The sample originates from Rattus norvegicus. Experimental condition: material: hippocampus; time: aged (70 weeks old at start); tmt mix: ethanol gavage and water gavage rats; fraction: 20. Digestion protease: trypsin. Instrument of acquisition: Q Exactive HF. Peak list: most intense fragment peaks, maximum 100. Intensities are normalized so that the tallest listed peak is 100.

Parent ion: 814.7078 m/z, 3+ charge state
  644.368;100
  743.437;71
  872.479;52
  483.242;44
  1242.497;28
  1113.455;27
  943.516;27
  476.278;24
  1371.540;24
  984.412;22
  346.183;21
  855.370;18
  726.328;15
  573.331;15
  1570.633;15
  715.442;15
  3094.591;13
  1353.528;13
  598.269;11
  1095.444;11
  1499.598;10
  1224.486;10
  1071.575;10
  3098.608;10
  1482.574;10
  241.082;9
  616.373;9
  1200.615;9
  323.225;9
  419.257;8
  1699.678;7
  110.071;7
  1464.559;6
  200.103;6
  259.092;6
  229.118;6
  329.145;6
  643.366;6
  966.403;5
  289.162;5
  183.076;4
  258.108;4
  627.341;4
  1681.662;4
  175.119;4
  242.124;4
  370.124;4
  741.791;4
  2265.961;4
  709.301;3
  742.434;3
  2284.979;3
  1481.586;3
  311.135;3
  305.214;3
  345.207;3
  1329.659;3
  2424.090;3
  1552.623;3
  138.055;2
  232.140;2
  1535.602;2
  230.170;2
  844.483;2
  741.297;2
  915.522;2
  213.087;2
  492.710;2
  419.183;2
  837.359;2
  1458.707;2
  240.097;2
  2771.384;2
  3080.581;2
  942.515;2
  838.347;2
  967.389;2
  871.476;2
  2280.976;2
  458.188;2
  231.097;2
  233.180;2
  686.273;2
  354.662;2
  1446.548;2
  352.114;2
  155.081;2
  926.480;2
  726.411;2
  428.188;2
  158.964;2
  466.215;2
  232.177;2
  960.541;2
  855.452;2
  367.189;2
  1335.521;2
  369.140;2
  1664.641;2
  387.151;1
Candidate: [TMTpro]-NGPAVEAQEEEEEQDHGGGR
Probability correct: 0.99
Modified residues: a TMTpro tag on the N-terminus
Monoisotopic mass: 2441.1016 Da
Mass error: -0.0 ppm
Backbone bonds with an ion: 19 of 19
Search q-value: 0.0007
Organism: Rattus norvegicus
Peptide ends: one end was not made by the enzyme
Residues whose order the peaks leave open: none
Fragment ions: y1 (175.119); y2 (232.140); y3 (289.162); y4 (346.183); y5 (483.242); y5(2+) (242.124); y6 (598.269); y7 (726.328); y8 (855.370); y8(2+) (428.188); y9 (984.412); y9(2+) (492.710); y10 (1113.455); y11 (1242.497); y12 (1371.540); y12(2+) (686.273); y13 (1499.598); y14 (1570.633); y15 (1699.678); b1 (419.257); b2 (476.278); b3 (573.331); b4 (644.368); b5 (743.437); b6 (872.479); b7 (943.516); b8 (1071.575); b9 (1200.615); b10 (1329.659); b11 (1458.707); y5-NH3 (466.215); y7-NH3 (709.301); y7-H2O(2+) (354.662); y8-H2O (837.359); y8-NH3 (838.347); y8-H2O(2+) (419.183); y9-H2O (966.403); y9-NH3 (967.389); y10-H2O (1095.444); y11-H2O (1224.486); y12-H2O (1353.528); y13-H2O (1481.586); y13-NH3 (1482.574); y13-H2O(2+) (741.297); y13-NH3(2+) (741.791); y14-H2O (1552.623); y15-H2O (1681.662); b4-NH3 (627.341); b5-NH3 (726.411); b6-NH3 (855.452); a4 (616.373); a5 (715.442); a6 (844.483); a7 (915.522); int. GP (155.081); int. AQ (200.103); int. VE (229.118); int. EE-CO (231.097); int. QE-H2O (240.097); int. EE-H2O (241.082); int. QE (258.108); int. EE (259.092); int. EAQ-H2O (311.135); int. EAQ (329.145); int. QEE-H2O (369.140); int. QEE (387.151); int. EAQE (458.188); imm H (110.071); intact tag (305.214)